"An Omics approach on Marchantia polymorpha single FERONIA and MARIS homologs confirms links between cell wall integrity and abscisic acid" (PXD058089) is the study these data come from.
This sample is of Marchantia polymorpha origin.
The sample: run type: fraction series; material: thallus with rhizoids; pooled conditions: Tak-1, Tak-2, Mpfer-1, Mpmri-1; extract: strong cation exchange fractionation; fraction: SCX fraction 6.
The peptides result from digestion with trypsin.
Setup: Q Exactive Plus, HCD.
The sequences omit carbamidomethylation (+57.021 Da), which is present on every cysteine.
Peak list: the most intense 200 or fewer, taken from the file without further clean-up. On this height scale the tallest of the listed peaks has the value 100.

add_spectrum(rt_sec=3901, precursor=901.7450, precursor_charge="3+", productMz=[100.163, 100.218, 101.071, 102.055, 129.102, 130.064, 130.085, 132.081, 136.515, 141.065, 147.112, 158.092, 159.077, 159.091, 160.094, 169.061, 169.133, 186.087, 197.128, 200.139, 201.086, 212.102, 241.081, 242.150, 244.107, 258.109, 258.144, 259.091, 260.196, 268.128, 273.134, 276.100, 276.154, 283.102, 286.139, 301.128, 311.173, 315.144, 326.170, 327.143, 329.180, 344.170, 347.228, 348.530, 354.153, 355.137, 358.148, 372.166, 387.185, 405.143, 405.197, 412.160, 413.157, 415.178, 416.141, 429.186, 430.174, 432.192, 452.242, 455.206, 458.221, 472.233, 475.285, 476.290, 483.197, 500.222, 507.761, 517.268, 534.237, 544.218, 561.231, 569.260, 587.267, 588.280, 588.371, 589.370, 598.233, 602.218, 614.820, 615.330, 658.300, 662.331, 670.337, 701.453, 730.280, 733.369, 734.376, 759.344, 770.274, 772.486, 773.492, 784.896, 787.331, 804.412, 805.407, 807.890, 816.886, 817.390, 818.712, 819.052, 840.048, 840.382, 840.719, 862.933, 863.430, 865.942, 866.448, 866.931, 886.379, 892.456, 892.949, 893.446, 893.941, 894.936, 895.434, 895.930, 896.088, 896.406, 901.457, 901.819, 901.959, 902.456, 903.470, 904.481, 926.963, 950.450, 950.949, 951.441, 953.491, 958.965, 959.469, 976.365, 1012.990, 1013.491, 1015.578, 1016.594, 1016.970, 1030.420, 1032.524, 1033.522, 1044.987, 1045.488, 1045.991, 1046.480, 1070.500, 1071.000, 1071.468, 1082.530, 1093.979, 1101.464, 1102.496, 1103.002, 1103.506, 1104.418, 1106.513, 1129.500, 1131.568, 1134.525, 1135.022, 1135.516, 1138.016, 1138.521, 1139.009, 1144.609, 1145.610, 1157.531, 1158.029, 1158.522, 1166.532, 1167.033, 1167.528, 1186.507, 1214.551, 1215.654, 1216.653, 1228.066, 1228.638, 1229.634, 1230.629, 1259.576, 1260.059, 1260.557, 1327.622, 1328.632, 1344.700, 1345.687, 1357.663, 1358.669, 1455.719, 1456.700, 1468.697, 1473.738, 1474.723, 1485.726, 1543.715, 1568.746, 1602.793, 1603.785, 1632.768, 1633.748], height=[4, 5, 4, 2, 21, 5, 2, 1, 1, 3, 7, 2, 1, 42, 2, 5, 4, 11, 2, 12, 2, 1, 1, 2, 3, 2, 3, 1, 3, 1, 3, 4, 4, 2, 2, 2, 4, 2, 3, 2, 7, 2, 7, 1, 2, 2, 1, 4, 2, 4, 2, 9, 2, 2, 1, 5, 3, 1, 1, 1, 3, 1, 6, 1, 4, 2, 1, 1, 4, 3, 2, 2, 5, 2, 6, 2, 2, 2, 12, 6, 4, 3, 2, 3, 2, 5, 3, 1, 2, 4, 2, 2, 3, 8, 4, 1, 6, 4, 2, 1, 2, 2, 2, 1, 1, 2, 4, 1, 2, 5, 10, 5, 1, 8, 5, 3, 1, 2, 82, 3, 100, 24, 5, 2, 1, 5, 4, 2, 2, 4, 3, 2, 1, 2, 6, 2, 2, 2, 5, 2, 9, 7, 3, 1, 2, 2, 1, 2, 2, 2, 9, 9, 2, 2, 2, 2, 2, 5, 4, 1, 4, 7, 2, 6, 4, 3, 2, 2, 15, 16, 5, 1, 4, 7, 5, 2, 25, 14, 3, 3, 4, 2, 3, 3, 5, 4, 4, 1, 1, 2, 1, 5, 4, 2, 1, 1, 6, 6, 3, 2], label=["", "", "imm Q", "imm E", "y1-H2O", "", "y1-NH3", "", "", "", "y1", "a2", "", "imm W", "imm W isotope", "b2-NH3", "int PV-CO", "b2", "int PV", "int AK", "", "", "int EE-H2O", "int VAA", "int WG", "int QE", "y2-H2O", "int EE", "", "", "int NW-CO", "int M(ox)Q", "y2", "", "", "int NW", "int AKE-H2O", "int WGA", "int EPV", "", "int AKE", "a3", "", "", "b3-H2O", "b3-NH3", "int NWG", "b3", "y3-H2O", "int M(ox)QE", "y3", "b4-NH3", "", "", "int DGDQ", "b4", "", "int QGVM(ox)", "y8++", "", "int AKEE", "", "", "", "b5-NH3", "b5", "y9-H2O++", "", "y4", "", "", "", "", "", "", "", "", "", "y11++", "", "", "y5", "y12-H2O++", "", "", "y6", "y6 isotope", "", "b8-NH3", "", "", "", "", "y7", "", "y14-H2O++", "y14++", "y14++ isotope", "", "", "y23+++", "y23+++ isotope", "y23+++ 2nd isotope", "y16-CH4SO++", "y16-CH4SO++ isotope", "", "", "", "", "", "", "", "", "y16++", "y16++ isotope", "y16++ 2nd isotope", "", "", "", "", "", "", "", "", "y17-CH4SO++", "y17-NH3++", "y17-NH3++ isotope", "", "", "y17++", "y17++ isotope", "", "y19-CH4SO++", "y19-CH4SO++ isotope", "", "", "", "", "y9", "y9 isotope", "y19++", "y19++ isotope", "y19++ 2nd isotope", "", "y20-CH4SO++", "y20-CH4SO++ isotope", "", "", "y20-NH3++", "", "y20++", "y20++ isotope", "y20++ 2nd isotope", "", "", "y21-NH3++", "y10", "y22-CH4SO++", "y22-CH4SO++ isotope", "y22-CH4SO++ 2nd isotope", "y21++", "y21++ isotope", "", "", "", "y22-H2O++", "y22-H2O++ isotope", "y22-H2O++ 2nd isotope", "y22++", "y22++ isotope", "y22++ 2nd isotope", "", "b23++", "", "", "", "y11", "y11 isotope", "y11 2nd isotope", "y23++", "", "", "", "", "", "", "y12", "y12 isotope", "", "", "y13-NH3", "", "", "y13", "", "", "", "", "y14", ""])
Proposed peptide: ANWGADGDQGVM(ox)QEPVEVAAKEEEK
P(correct): 99%
Alternative assignments: none
Modifications: oxidation on M12; Molecular formula: C113H175N31O44S; Theoretical neutral mass: 2702.2130 Da; Cleavages seen: 21 of 24; Neutral mass: 2702.213 Da; Residues the ladder does not order: A1-N2, G7-D8, G10-V11